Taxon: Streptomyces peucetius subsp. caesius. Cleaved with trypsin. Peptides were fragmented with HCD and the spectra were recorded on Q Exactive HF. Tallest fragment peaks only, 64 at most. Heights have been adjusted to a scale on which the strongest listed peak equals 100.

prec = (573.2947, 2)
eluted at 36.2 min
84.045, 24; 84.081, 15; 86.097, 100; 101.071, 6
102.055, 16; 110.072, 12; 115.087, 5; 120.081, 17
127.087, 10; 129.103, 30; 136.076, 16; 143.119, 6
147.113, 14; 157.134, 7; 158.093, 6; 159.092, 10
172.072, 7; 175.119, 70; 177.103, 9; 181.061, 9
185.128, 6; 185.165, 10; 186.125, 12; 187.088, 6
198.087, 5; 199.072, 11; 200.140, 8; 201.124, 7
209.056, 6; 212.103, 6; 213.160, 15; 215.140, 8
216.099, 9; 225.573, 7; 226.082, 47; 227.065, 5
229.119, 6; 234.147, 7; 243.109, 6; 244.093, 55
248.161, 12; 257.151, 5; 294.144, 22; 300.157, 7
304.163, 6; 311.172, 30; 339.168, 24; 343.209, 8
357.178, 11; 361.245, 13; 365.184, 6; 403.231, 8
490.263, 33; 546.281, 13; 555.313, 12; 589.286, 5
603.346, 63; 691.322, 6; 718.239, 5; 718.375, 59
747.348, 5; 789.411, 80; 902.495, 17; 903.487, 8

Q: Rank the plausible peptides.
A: ENIADLSVER - 0.99

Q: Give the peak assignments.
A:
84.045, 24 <imm(E-H2O)>; 84.081, 15 <n/a>; 86.097, 100 <imm(L/I)>; 101.071, 6 <n/a>
102.055, 16 <a1>; 110.072, 12 <n/a>; 115.087, 5 <n/a>; 120.081, 17 <n/a>
127.087, 10 <n/a>; 129.103, 30 <n/a>; 136.076, 16 <n/a>; 143.119, 6 <n/a>
147.113, 14 <n/a>; 157.134, 7 <internal IA-CO>; 158.093, 6 <y1-NH3>; 159.092, 10 <n/a>
172.072, 7 <n/a>; 175.119, 70 <y1>; 177.103, 9 <n/a>; 181.061, 9 <n/a>
185.128, 6 <internal IA>; 185.165, 10 <n/a>; 186.125, 12 <n/a>; 187.088, 6 <n/a>
198.087, 5 <n/a>; 199.072, 11 <n/a>; 200.140, 8 <n/a>; 201.124, 7 <internal LS>
209.056, 6 <n/a>; 212.103, 6 <n/a>; 213.160, 15 <n/a>; 215.140, 8 <n/a>
216.099, 9 <a2>; 225.573, 7 <n/a>; 226.082, 47 <b2-H2O>; 227.065, 5 <b2-NH3>
229.119, 6 <internal DL>; 234.147, 7 <n/a>; 243.109, 6 <n/a>; 244.093, 55 <b2>
248.161, 12 <n/a>; 257.151, 5 <n/a>; 294.144, 22 <n/a>; 300.157, 7 <internal IAD>
304.163, 6 <y2>; 311.172, 30 <n/a>; 339.168, 24 <b3-H2O>; 343.209, 8 <n/a>
357.178, 11 <b3>; 361.245, 13 <n/a>; 365.184, 6 <n/a>; 403.231, 8 <y3>
490.263, 33 <y4>; 546.281, 13 <n/a>; 555.313, 12 <n/a>; 589.286, 5 <n/a>
603.346, 63 <y5>; 691.322, 6 <n/a>; 718.239, 5 <n/a>; 718.375, 59 <y6>
747.348, 5 <n/a>; 789.411, 80 <y7>; 902.495, 17 <y8>; 903.487, 8 <n/a>

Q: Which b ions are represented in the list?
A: b2 and b3.

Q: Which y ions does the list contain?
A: y1, y2, y3, y4, y5, y6, y7 and y8.

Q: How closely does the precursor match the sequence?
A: Calc. m/z 573.2935, error +2.1 ppm.